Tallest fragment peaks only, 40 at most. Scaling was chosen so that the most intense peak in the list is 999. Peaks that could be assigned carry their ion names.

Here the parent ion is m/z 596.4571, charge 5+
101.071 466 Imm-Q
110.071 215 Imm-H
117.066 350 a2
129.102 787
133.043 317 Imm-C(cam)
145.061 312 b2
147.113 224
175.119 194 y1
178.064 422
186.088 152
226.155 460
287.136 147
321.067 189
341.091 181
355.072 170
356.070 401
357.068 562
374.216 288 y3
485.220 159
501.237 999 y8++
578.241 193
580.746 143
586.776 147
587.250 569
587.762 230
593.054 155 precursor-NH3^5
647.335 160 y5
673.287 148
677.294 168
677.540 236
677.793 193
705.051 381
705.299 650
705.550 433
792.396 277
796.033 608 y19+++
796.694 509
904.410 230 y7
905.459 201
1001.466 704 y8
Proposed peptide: GSQC[+57.0215]C[+57.0215]PPKHN[+0.9840]HC[+57.0215]C[+57.0215]QPKPPC[+57.0215]C[+57.0215]IQAR
ID confidence: about even
Close rivals: GSQC[+57.0215]C[+57.0215]PPKHNHC[+57.0215]C[+57.0215]Q[+0.9840]PKPPC[+57.0215]C[+57.0215]IQAR, less likely; GSQ[+0.9840]C[+57.0215]C[+57.0215]PPKHNHC[+57.0215]C[+57.0215]QPKPPC[+57.0215]C[+57.0215]IQAR, less likely
Too few site-determining ions to place the modification firmly.
Source protein: Sperm mitochondrial-associated cysteine-rich protein (SMCP, P49901)
Neutral mass: 2977.249 Da

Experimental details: Sample organism: Homo sapiens. Protease for the digest: trypsin. Ion dissociation was performed by HCD.